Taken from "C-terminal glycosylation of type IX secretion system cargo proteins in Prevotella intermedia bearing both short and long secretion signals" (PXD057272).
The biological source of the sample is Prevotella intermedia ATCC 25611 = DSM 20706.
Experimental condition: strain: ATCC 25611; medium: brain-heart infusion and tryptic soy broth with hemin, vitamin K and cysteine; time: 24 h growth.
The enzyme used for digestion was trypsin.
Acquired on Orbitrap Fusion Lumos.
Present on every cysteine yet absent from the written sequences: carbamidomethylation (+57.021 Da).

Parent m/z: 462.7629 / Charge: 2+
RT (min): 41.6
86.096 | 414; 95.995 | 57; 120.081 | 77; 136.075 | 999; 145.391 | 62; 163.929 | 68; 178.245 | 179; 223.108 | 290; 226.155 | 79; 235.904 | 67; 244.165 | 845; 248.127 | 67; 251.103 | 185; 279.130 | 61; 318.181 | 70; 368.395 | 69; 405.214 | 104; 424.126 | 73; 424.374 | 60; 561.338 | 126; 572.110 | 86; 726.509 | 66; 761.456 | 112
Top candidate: YSLFGIPK
Confidence: toss-up, 50%
Next best: YSIFGIPK [toss-up, 50%]
Neutral mass: 923.511 Da
Fragment matches for the leading candidate: 136.075 = Y immonium; 244.165 = y2; 86.096 = L/I immonium; 223.108 = a2; 251.103 = b2; 561.338 = y5; 761.456 = y7; 405.214 = internal SLFG; 226.155 = y2-18; 120.081 = F immonium; 318.181 = internal LFG